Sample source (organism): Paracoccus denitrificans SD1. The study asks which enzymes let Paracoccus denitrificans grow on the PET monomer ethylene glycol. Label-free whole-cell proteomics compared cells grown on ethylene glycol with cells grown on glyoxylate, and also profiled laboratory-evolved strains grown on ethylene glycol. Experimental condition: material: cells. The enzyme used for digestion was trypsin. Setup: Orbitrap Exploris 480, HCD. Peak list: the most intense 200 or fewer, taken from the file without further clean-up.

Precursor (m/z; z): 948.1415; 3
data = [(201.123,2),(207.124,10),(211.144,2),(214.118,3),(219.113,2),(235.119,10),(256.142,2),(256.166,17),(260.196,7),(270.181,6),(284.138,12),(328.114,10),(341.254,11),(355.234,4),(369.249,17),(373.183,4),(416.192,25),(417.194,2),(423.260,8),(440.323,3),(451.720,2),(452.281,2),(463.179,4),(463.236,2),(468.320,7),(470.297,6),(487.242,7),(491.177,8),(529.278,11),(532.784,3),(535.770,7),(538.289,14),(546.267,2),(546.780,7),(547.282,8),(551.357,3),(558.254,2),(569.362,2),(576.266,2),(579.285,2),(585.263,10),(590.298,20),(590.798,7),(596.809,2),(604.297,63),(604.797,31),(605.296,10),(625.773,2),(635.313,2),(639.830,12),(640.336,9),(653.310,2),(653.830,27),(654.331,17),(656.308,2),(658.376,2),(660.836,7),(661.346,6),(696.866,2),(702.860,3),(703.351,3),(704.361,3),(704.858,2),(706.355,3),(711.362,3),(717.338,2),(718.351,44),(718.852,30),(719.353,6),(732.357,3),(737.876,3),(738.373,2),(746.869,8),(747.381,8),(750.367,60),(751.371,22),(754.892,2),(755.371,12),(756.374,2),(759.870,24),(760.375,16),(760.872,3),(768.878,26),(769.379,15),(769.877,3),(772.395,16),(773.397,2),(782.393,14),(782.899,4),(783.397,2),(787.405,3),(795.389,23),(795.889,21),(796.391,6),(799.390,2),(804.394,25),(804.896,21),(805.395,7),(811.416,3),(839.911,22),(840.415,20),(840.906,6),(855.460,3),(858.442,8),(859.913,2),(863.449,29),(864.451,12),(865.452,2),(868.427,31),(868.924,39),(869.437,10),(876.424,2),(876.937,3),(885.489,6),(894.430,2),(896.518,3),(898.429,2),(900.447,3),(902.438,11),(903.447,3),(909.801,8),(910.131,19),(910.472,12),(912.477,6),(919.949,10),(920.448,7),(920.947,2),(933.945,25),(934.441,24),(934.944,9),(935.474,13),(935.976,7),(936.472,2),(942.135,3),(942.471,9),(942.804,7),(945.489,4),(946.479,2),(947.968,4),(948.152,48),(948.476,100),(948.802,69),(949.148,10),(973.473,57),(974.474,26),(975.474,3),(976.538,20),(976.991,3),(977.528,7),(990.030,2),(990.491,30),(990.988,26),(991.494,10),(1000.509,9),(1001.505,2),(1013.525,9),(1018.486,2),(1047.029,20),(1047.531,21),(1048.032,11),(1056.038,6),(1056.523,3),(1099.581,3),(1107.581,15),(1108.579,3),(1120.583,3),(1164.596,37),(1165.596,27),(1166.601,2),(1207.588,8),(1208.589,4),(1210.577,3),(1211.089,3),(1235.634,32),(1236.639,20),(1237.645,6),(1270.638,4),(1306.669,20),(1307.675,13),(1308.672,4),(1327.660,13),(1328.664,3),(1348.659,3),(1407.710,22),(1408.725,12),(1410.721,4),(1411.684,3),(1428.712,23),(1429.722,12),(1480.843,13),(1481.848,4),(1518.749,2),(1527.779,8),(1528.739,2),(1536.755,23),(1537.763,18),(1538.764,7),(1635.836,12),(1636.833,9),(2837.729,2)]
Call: DTRPDAVFAPHVETAAGMILPDDYIK
Conf.: 99%
Close rivals: none found
Formula: C127H196N32O40S
Monoisotopic mass: 2841.4007 Da
Precursor mass error: +0.7 ppm
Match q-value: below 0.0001
Protein match: Aminotransferase, class V (Pden_1395, A1B1V2)
Protein's organism: Paracoccus denitrificans
Neutral mass: 2841.403 Da
Annotated peaks: 260.196 [y2]; 423.260 [y3]; 538.289 [y4]; 653.310 [y5]; 750.367 [y6]; 863.449 [y7]; 976.538 [y8]; 1107.581 [y9]; 1164.596 [y10]; 1235.634 [y11]; 1407.710 [y13]; 704.361 [y13++]; 1635.836 [y15]; 935.474 [y17++]; 909.801 [y25+++]; 373.183 [b3]; 585.263 [b5]; 656.308 [b6]; 755.371 [b7]; 902.438 [b8]; 451.720 [b8++]; 973.473 [b9]; 487.242 [b9++]; 535.770 [b10++]; 1207.588 [b11]; 604.297 [b11++]; 1306.669 [b12]; 653.830 [b12++]; 718.351 [b13++]; 1536.755 [b14]; 768.878 [b14++]; 804.394 [b15++]; 839.911 [b16++]; 868.427 [b17++]; 933.945 [b18++]; 990.491 [b19++]; 1047.029 [b20++]; 1210.577 [b23++]; 1348.659 [b25++]; 635.313 [y5-H2O]; 732.357 [y6-H2O]; 1120.583 [y21-H2O++]; 1518.749 [b14-H2O]; 759.870 [b14-H2O++]; 795.389 [b15-H2O++]; 859.913 [b17-NH3++]; 942.135 [parent-H2O+++]; 942.471 [parent-NH3+++]; 207.124 [internal-PH-CO]; 211.144 [internal-LP]; 219.113 [internal-FA]; 235.119 [internal-PH]; 328.114 [internal-PDD]; 491.177 [internal-PDDY]; 604.797 [b11++ 13C]; 605.296 [b11++ 13C2]; 654.331 [b12++ 13C]; 704.858 [y13++ 13C]; 718.852 [b13++ 13C]; 719.353 [b13++ 13C2]; 751.371 [y6 13C]; 756.374 [b7 13C]; 760.375 [b14-H2O++ 13C]; 760.872 [b14-H2O++ 13C2]; 769.379 [b14++ 13C]; 769.877 [b14++ 13C2]; 795.889 [b15-H2O++ 13C]; 796.391 [b15-H2O++ 13C2]; 804.896 [b15++ 13C]; 805.395 [b15++ 13C2]; 840.415 [b16++ 13C]; 864.451 [y7 13C]; 865.452 [y7 13C2]; 868.924 [b17++ 13C]; 903.447 [b8 13C]; 910.131 [y25+++ 13C]; 910.472 [y25+++ 13C2]; 934.441 [b18++ 13C]; 934.944 [b18++ 13C2]; 935.976 [y17++ 13C]; 936.472 [y17++ 13C2]; 942.804 [parent-NH3+++ 13C]; 974.474 [b9 13C]; 975.474 [b9 13C2]; 990.988 [b19++ 13C]; 991.494 [b19++ 13C2]; 1047.531 [b20++ 13C]; 1048.032 [b20++ 13C2]; 1108.579 [y9 13C]; 1165.596 [y10 13C]; 1166.601 [y10 13C2]; 1208.589 [b11 13C]; 1211.089 [b23++ 13C]; 1236.639 [y11 13C]; 1237.645 [y11 13C2]; 1307.675 [b12 13C]; 1308.672 [b12 13C2]; 1408.725 [y13 13C]; 1537.763 [b14 13C]; 1538.764 [b14 13C2]; 1636.833 [y15 13C]